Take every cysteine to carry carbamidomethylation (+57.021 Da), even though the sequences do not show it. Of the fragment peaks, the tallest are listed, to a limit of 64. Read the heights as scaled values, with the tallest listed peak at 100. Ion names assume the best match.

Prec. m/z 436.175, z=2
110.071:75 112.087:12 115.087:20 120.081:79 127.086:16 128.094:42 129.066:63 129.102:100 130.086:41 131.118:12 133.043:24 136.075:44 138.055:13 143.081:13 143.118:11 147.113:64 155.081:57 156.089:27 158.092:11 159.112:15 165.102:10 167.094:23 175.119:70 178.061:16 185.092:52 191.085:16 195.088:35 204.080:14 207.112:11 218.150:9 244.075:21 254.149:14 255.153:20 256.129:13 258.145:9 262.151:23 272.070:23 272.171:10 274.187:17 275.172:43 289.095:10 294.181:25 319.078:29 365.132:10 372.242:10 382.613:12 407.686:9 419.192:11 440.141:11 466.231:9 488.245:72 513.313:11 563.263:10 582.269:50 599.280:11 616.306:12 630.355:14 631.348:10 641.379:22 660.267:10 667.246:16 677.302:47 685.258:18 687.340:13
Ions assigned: {"y1": 147.11, "y2": 218.15, "y3": 275.17, "y5": 582.27, "y1-H2O": 129.10, "y1-NH3": 130.09, "y3-NH3": 258.15, "b2-H2O": 272.07, "imm. F": 120.08, "imm. C(cam)": 133.04}
Sequences that fit:
1) ECFCGAK	fairly confident, 90%
Protein match: Disintegrin and metalloproteinase domain-containing protein 9 (Adam9, Q61072) | Protein positions: 362-368 | Species: Mus musculus | Precursor neutral mass: 870.335 Da | Residues whose order the peaks leave open: E1-C2, F3-C4

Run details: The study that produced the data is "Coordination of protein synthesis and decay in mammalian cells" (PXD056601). Organism(s): Mus musculus. Proteolytic enzyme: trypsin. MS2 spectra: HCD, acquired on Orbitrap Exploris 480.